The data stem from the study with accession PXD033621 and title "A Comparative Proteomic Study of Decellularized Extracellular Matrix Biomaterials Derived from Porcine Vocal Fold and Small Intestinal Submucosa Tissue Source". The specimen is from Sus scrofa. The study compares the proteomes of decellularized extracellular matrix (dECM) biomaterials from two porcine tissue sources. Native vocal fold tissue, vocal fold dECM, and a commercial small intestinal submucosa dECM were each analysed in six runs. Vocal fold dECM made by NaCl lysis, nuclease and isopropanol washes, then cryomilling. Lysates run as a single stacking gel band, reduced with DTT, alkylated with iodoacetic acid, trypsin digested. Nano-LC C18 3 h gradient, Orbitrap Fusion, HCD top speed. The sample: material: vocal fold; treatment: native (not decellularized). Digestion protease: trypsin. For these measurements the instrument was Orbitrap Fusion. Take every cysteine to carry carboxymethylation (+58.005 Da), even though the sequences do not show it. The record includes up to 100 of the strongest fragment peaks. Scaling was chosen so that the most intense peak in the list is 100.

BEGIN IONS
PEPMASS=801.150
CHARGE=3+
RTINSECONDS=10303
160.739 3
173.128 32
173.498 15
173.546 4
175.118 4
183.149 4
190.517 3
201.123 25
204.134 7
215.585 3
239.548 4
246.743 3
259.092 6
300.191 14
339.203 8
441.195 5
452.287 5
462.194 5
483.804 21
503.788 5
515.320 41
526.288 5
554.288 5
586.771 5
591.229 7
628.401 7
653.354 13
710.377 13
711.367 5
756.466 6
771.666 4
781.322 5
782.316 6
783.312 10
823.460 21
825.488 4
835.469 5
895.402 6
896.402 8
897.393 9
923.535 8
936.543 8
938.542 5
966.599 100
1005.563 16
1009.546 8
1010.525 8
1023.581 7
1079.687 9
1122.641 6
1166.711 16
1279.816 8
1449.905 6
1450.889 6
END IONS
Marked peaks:
m/z 173.128: a2
m/z 201.123: b2
m/z 204.134: y2
m/z 300.191: b3
m/z 339.203: int(PLQ)
m/z 452.287: int(LPLQ)
m/z 483.804: y9 2+
m/z 515.320: y5
m/z 628.401: y6
m/z 653.354: int(PLDDLV)
m/z 756.466: y7
m/z 835.469: b8-H2O
m/z 966.599: y9
m/z 1009.546: b10
m/z 1079.687: y10
m/z 1122.641: b11
m/z 1166.711: y11
m/z 1279.816: y12
m/z 1449.905: y14
Peptide: SLVPLDDLVGIISLPLQIPTLGK, firm, 99%
Calculated mass: 2400.4243 Da
Matched intensity: 59%
Cleavages seen: 12 of 22
Observed mass: 2400.428 Da
Order not fixed by the main ion series: S1-L2, P4-V9, P15-L16, P19-L21, G22-K23